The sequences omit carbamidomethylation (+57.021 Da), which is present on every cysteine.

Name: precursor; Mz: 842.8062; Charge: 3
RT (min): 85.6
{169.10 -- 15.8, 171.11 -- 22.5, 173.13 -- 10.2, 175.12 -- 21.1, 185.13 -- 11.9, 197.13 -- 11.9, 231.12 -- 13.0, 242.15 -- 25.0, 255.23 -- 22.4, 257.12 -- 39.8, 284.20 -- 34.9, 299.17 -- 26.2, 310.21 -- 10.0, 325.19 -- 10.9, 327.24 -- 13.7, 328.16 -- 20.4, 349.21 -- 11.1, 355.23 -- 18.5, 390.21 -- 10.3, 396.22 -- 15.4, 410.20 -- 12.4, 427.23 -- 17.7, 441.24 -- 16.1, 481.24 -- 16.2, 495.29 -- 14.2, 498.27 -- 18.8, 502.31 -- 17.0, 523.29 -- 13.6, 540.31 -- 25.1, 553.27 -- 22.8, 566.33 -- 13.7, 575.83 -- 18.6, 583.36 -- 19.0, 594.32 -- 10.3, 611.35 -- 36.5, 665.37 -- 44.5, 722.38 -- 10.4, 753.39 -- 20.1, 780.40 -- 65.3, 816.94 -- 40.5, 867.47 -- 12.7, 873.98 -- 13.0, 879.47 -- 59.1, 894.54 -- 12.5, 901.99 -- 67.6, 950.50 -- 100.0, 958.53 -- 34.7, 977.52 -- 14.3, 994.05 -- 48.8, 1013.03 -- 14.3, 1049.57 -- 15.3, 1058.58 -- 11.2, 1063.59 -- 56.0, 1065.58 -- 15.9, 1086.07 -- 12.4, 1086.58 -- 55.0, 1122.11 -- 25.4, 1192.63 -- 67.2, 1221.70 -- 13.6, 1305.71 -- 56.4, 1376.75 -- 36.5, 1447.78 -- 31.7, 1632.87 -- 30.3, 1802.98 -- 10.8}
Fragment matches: 175.12 is y1 +R | 502.31 is y4 +AQK | 665.37 is y5 +Y | 780.40 is y6 +D | 879.47 is y7 +V | 950.50 is y8 +A | 1063.59 is y9 +L | 1192.63 is y10 +E | 1305.71 is y11 +L | 1376.75 is y12 +A | 1447.78 is y13 +A | 1632.87 is y15 +GQ | 816.94 is y15^2 | 1802.98 is y17 +GI | 901.99 is y17^2 | 958.53 is y18^2 +L | 994.05 is y19^2 +A | 1086.58 is y21^2 +GQ | 1122.11 is y22^2 +A | 171.11 is b2 +IG | 284.20 is b3 +I | 355.23 is b4 +A | 540.31 is b6 +GQ | 611.35 is b7 +A | 894.54 is b10 +LGI | 1221.70 is b14 | 1049.57 is y20-NH3^2 | 523.29 is b6-NH3 | 594.32 is b7-NH3 | 327.24 is a4 | 583.36 is a7 | 185.13 is IA internal | 242.15 is GIA internal | 257.12 is AGQ internal | 299.17 is IGQ internal | 328.16 is AGQA internal
Interpretation: IGIAGQALGIGQAALELAVDYAQKR [99%]
Precursor mass error: +0.1 ppm; Explained intensity: 75%; Bonds covered: 18 of 24; Protein: Short-chain specific acyl-CoA dehydrogenase, mitochondrial (Arc42, Q9VDT1); Location: 266-290; Organism: Drosophila melanogaster; Precursor neutral mass: 2525.397 Da

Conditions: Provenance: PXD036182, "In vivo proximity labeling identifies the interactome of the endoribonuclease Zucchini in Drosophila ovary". The material is from Drosophila melanogaster. Conditions of this sample: material: ovary; genotype: transgenic Zucchini-TurboID; treatment: bait: Zucchini-TurboID; extract: streptavidin-enriched biotinylated peptides. Proteolytic enzyme: trypsin. Fragmentation: HCD; instrument: Orbitrap Eclipse.